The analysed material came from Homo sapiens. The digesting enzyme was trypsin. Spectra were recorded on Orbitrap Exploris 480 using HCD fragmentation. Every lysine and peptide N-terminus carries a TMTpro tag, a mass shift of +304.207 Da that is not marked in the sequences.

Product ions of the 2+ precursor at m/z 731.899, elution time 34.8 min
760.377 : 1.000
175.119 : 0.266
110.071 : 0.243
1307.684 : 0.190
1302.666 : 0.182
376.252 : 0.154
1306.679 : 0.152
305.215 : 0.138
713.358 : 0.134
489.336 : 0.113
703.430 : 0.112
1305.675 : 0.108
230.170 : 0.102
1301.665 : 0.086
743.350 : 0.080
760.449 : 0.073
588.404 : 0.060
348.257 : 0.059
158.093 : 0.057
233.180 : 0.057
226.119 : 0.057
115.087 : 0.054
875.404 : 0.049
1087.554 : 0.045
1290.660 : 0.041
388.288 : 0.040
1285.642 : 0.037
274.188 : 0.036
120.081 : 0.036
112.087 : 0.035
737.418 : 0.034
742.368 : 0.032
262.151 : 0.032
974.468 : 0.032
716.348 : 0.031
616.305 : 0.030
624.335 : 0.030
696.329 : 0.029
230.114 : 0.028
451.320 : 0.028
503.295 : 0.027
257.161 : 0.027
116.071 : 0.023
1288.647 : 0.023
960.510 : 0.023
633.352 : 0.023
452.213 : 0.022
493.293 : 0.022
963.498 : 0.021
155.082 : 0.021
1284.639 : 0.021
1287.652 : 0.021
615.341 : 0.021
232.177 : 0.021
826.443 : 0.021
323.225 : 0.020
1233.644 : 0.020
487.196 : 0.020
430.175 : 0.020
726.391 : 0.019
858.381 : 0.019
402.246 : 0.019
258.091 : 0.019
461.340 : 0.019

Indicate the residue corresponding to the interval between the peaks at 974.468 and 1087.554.
The residue mass of leucine or isoleucine (L/I) is 113.084, which matches the gap of 113.086.

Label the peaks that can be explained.
175.119: y1 +R, 274.188: y2 +V, 402.246: y3 +Q, 503.295: y4 +T, 760.377: y7 +GPC, 875.404: y8 +D, 974.468: y9 +V, 1087.554: y10 +L, 376.252: b1 +A, 489.336: b2 +L, 588.404: b3 +V, 703.430: b4 +D, 760.449: b5 +G, 960.510: b7 +PC, 158.093: y1-NH3, 257.161: y2-NH3, 742.368: y7-H2O, 743.350: y7-NH3, 858.381: y8-NH3, 348.257: a1, 461.340: a2, 155.082: int. GP, 230.114: int. TQ, 258.091: int. GPC, 430.175: int. PCTQ, 112.087: immonium R-NH3, 305.215: cleaved tag

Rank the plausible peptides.
ALVDGPCTQVR (confident, 99%)

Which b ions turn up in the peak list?
b1, b2, b3, b4, b5 and b7.